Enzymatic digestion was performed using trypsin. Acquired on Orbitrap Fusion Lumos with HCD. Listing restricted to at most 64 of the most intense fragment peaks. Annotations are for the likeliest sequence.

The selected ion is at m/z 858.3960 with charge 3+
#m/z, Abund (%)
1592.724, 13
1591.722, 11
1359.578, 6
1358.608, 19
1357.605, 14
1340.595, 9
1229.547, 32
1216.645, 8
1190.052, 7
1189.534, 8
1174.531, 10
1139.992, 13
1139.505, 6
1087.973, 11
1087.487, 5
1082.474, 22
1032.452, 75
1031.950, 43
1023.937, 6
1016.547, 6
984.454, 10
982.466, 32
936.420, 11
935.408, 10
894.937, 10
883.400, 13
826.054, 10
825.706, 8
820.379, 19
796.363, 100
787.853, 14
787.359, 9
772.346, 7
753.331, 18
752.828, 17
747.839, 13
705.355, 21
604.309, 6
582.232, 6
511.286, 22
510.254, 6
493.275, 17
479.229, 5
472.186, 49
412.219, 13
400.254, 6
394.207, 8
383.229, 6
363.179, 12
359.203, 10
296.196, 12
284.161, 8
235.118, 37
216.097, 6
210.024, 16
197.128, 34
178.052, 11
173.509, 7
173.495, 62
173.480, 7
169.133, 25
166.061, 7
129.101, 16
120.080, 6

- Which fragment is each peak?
  359.203 = y3, 604.309 = y6, 705.355 = y7, 820.379 = y8, 935.408 = y9, 1082.474 = y10, 1229.547 = y11, 1357.605 = y12, 747.839 = y13++, 1591.722 = y14, 796.363 = y14++, 1031.950 = y19++, 1139.505 = y21++, 197.128 = b2, 296.196 = b3, 383.229 = b4, 511.286 = b5, 982.466 = b10, 1340.595 = y12-NH3, 787.359 = y14-H2O++, 787.853 = y14-NH3++, 493.275 = b5-H2O, 169.133 = a2, 216.097 = int(SQ), 235.118 = int(PH), 284.161 = int(PVS), 363.179 = int(PHQ), 412.219 = int(PVSQ), 472.186 = int(PGMAD), 772.346 = int(PHQFFD), 120.080 = imm F, 936.420 = y9 isotope, 1032.452 = y19++ isotope, 1358.608 = y12 isotope, 1592.724 = y14 isotope

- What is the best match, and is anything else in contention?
  VPVSQPGMADPHQFFDDTSSAPSR
Conf.: high, 99%
Other possibilities: -

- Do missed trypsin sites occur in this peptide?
  No site was missed.